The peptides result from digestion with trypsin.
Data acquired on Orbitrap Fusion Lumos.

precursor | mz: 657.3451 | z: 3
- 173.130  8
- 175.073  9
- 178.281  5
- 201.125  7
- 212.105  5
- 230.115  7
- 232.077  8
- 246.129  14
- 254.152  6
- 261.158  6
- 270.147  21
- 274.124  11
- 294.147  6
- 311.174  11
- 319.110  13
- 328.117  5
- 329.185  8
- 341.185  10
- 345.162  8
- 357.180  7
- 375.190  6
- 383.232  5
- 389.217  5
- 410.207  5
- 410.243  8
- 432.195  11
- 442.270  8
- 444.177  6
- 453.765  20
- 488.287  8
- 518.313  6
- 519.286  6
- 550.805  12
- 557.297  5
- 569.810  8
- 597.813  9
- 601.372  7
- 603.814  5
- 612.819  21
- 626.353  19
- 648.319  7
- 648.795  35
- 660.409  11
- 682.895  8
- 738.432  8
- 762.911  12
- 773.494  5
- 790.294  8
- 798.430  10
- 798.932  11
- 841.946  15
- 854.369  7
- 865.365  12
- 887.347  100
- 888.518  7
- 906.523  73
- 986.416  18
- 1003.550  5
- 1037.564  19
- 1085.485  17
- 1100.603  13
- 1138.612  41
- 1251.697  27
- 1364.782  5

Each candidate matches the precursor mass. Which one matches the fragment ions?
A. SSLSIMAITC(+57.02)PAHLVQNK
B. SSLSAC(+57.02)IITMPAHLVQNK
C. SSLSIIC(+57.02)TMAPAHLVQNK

Choose B, SSLSAC(+57.02)IITMPAHLVQNK. Series b and y, matched ions: 11 for A, 20 for B and 11 for C.

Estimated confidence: confident
Assigned peaks: 261.158 [y2], 389.217 [y3], 488.287 [y4], 601.372 [y5], 738.432 [y6], 906.523 [y8], 453.765 [y8²⁺], 1037.564 [y9], 519.286 [y9²⁺], 1138.612 [y10], 569.810 [y10²⁺], 1251.697 [y11], 626.353 [y11²⁺], 1364.782 [y12], 682.895 [y12²⁺], 762.911 [y13²⁺], 798.430 [y14²⁺], 841.946 [y15²⁺], 175.073 [b2], 375.190 [b4], 270.147 [b3-H2O], 357.180 [b4-H2O], 173.130 [internal SL-CO], 201.125 [internal SL], 232.077 [internal AC(+57.02)], 246.129 [internal C(+57.02)I-CO], 274.124 [internal C(+57.02)I], 319.110 [internal SAC(+57.02)], 345.162 [internal AC(+57.02)I], 432.195 [internal LSAC(+57.02)], 518.313 [internal PAHLV], 798.932 [y14²⁺ 13C]